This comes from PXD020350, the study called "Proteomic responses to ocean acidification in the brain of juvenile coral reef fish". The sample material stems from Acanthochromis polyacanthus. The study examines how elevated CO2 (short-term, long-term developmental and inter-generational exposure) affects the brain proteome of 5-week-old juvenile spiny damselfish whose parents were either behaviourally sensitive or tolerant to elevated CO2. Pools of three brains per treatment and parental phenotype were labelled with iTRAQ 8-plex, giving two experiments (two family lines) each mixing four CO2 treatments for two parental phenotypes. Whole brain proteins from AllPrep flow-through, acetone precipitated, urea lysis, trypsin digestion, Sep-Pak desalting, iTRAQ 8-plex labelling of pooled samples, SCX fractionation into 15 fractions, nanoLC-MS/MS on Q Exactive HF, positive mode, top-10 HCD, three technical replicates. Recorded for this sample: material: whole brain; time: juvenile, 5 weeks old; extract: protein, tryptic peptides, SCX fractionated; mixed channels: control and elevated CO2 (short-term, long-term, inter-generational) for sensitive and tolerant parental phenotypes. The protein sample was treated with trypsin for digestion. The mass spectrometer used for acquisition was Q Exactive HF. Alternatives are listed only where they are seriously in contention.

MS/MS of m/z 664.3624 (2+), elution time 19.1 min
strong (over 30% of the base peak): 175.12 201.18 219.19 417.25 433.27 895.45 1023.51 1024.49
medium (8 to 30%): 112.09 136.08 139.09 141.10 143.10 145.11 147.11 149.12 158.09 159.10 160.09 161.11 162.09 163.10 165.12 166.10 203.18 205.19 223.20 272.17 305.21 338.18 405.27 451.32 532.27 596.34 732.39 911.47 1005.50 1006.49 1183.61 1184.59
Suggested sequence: [+304.2054]-QYTVDLER - very strong
PTMs: an iTRAQ 8-plex tag on the N-terminus | Formula: C51[13C]7H94N15[15N]O19 | Error: +1.2 ppm | Share of listed intensity explained: 40% | Cleavages seen: 5 of 7 | Protein: UDP-N-acetylglucosamine--peptide N-acetylglucosaminyltransferase 110 kDa subunit (A0A3Q1EM85) | Protein positions: 1011-1018 | Measured neutral mass: 1326.710 Da | Order taken from the database: T3-V4, L6-E7
Ions assigned: 112.09 [Imm-R-NH3], 136.08 [Imm-Y], 158.09 [y1-NH3], 175.12 [y1], 305.21 [tag ion], 405.27 [a1], 417.25 [y3], 433.27 [b1], 532.27 [y4], 596.34 [b2], 732.39 [y6], 895.45 [y7], 911.47 [b5]